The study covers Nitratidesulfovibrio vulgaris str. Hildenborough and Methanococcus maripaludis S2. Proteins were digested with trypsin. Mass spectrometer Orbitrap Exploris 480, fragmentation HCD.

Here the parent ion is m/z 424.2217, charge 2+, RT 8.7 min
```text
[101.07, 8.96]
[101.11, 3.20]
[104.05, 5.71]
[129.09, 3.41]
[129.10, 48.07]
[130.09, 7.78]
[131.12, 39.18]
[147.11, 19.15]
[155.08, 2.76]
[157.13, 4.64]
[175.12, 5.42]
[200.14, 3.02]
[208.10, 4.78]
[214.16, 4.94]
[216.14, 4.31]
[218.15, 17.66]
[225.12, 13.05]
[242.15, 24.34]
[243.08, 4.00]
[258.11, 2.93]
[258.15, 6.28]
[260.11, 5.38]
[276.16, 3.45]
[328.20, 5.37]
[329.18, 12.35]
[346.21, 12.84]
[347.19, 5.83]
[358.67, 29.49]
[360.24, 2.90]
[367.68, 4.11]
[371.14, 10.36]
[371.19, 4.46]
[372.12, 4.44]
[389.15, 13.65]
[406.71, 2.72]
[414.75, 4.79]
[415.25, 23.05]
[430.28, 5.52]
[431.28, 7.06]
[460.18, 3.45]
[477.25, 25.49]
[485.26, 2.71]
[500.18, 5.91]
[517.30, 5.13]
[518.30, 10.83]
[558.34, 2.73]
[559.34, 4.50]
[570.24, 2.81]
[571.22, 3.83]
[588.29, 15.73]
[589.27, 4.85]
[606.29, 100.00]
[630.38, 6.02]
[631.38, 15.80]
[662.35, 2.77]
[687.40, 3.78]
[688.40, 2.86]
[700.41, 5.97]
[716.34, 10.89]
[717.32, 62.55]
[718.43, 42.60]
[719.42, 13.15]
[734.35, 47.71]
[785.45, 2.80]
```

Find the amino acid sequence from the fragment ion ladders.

For the precursor at m/z 424.2217 in charge state 2+, the neutral mass is 846.429 Da.

y ladder, read from the C-terminal end, beginning with water plus a proton (19.018):
y1 147.11: +128.09 = K
y2 218.15: +71.04 = A
y3 346.21: +128.06 = Q
y4 477.25: +131.04 = M
y5 606.29: +129.04 = E
y6 734.35: +128.06 = Q
From the end of the y ladder to the whole peptide (MH+): 113.09 = L/I

From the N-terminus, the b series, with one proton (1.007) as its origin:
b2 242.15: +241.14 = a gap that fits L/I + Q (order open)
b3 371.19: +129.04 = E

The sequence assigned to this spectrum is LQEMQAK, and its computed mass is 846.427 Da. Telling L from I takes more than these masses.

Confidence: 0.99
Ions assigned: 147.11 = y1, 218.15 = y2, 346.21 = y3, 477.25 = y4, 606.29 = y5, 734.35 = y6, 367.68 = y6^2+, 242.15 = b2, 371.19 = b3, 129.10 = y1-H2O, 130.09 = y1-NH3, 200.14 = y2-H2O, 328.20 = y3-H2O, 329.18 = y3-NH3, 716.34 = y6-H2O, 358.67 = y6-H2O^2+, 225.12 = b2-NH3, 214.16 = a2, 260.11 = int(MQ), 371.14 = int(QEM-H2O), 389.15 = int(QEM), 460.18 = int(EMQA), 101.07 = imm Q, 101.11 = imm K, 104.05 = imm M